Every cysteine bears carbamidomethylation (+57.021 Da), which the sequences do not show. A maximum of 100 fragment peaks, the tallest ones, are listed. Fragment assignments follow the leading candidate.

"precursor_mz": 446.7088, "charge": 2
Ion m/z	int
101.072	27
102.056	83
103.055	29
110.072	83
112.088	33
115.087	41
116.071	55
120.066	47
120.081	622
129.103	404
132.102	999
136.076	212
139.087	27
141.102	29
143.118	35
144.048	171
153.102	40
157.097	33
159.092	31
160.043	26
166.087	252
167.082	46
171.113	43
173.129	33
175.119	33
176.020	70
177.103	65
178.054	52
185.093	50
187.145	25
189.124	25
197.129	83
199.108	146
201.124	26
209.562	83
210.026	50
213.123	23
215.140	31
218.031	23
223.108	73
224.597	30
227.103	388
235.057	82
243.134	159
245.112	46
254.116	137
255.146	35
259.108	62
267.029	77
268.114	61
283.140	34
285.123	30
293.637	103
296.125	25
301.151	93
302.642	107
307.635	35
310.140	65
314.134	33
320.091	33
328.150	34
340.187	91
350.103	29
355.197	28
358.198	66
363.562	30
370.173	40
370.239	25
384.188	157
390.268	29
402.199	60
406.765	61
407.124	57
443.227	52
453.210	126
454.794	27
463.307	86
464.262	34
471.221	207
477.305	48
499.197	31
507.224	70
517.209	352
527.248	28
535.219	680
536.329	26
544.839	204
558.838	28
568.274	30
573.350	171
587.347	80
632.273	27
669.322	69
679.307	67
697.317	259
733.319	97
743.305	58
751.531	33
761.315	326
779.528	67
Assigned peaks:
- y(1), 132.102
- b(5), 535.219
- b(5)-H2O, 517.209
- b(7), 761.315
- b(7)-CH4SO, 697.317
- b(5)-CH4SO, 471.221
- y(2)-H2O, 243.134
- b(4)-CH4SO, 384.188
- a(7), 733.319
- b(3), 301.151
- y(3)-H2O, 340.187
- Imm-E, 102.056
- a(5), 507.224
- y(3), 358.198
- b(5)-H2O^2, 259.108
- b(5)^2, 268.114
- b(7)-H2O, 743.305
- int. GDM[Oxidation]S, 407.124
- b(6)-H2O^2, 307.635
- b(3)-H2O, 283.140
- int. GDM[Oxidation], 320.091
- int. SPE, 314.134
- b(4)^2, 224.597
- b(6)-CH4SO, 568.274
- int. DM[Oxidation]S, 350.103
- b(6), 632.273
- int. SPE-H2O, 296.125
Putative peptide: KGDM[Oxidation]SPEL
Assignment confidence: secure, 99%
Mods: oxidation on M4 | Backbone bonds with an ion: 5 of 7 | Measured neutral mass: 891.403 Da

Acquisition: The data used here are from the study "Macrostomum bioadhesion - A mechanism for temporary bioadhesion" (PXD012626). The sample originates from Macrostomum lignano. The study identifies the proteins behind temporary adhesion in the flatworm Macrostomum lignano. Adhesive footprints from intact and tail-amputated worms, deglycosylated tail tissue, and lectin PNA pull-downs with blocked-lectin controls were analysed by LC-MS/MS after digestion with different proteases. The sample was digested using Lys-N. Peptides were fragmented with HCD and the spectra were recorded on Q Exactive.